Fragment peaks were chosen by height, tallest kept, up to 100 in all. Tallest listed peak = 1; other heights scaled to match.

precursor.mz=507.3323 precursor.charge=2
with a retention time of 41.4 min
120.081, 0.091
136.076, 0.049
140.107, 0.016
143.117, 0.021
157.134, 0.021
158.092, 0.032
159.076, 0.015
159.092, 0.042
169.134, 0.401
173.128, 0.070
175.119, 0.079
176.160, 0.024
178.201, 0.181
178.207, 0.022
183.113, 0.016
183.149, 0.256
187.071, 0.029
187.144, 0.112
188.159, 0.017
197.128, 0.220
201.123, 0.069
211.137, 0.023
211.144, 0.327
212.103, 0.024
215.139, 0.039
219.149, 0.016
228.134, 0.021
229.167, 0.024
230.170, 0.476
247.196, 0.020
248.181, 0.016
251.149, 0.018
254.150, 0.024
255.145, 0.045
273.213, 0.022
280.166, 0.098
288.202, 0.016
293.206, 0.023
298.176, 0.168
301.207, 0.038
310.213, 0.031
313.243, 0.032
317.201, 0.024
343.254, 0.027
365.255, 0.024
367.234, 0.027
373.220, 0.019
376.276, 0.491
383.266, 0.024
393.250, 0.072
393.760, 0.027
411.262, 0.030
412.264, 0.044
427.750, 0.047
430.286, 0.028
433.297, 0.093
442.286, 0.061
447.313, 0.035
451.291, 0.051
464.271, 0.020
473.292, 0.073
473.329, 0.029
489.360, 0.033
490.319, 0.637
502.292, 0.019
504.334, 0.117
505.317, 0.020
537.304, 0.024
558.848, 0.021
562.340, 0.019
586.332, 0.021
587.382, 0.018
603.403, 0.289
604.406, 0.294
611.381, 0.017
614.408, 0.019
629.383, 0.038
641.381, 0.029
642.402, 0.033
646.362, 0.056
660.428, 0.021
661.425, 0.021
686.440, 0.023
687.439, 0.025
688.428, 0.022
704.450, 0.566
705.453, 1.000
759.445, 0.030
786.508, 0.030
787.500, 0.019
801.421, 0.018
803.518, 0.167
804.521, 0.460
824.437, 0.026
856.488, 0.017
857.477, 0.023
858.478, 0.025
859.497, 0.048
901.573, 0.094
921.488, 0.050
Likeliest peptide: LPVTINK(+229.16)
Posterior probability: 98%
Also possible: none in contention
Formula: C44[13C]4H85N10[15N]O12; Theoretical neutral mass: 1012.6484 Da; Error: +1.7 ppm; Matched intensity: 42%; From protein: AP-2 complex subunit alpha-1 (Ap2a1, P17426); Protein's organism: Mus musculus; Neutral mass: 1012.650 Da; Residues the ladder does not order: L1-P2
Marked peaks: 183.149: a2; 211.144: b2; 230.170: intact tag; 280.166: int. PVT-H2O; 298.176: int. PVT; 310.213: b3; 376.276: y1; 383.266: a4; 393.250: b4-H2O; 411.262: b4; 473.292: y2-NH3; 490.319: y2; 603.403: y3; 686.440: y4-H2O; 704.450: y4; 803.518: y5

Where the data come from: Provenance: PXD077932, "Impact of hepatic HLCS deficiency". organism=Mus musculus. Experimental condition: run type: fraction series; material: liver; genotype: Hlcs floxed; time: 24 h fasted; tmt mix: eGFP-injected control and iCre-injected Hlcs liver knockout; fraction: 3. The peptides result from digestion with trypsin. Measured on Orbitrap Fusion Lumos (HCD).